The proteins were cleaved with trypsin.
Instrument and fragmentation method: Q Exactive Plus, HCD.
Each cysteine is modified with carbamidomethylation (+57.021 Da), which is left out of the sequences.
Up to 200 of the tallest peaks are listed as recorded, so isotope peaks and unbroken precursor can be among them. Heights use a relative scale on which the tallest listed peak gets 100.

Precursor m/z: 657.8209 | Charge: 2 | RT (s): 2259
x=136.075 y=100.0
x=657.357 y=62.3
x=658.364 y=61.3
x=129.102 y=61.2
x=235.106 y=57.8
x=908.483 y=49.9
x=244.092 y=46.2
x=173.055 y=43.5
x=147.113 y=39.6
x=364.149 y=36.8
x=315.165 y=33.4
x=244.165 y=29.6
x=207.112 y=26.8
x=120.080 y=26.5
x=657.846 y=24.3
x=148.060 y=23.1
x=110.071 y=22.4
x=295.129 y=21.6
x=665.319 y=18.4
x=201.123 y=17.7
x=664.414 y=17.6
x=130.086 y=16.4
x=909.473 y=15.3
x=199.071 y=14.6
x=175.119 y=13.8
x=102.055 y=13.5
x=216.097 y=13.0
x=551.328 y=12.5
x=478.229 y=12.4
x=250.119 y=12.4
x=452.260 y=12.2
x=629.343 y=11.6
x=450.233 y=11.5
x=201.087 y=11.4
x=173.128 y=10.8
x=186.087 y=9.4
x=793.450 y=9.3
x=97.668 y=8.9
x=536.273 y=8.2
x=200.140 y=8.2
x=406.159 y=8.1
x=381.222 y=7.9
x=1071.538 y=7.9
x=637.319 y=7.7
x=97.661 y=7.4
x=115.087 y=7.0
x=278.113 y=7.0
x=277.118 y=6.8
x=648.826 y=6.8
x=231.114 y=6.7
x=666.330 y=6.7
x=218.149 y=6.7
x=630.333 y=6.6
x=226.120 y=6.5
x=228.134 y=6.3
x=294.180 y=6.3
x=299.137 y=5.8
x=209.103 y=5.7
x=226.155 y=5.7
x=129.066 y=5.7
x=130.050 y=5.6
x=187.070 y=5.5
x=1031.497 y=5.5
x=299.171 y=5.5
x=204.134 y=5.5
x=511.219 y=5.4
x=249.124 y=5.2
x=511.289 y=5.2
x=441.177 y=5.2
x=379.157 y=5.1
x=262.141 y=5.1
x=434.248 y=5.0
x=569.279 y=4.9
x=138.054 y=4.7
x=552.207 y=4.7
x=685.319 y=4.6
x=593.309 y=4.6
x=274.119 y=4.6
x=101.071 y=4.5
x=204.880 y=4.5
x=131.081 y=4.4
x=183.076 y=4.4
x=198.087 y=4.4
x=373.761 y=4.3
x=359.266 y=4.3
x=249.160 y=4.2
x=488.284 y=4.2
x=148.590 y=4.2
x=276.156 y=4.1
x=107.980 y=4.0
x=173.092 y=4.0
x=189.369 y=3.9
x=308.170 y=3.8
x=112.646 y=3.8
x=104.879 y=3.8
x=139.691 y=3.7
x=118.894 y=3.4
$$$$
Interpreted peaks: y1 (147.113) | y2 (244.165) | y3 (381.222) | y4 (452.260) | y5 (551.328) | y6 (664.414) | y7 (793.450) | y8 (908.483) | y9 (1071.538) | y9 2+ (536.273) | b2 (173.055) | b3 (244.092) | y1-H2O (129.102) | y1-NH3 (130.086) | y2-H2O (226.155) | y4-H2O (434.248) | a3 (216.097) | internal VAH (308.170) | imm. E (102.055) | imm. H (110.071) | imm. Y (136.075)
Rank 1: DGAYDELVAHPK
Estimated confidence: secure
Modified residues: none
Chemical formula: C58H87N15O20
Theoretical neutral mass: 1313.6252 Da
Cleavages seen: 10 of 11
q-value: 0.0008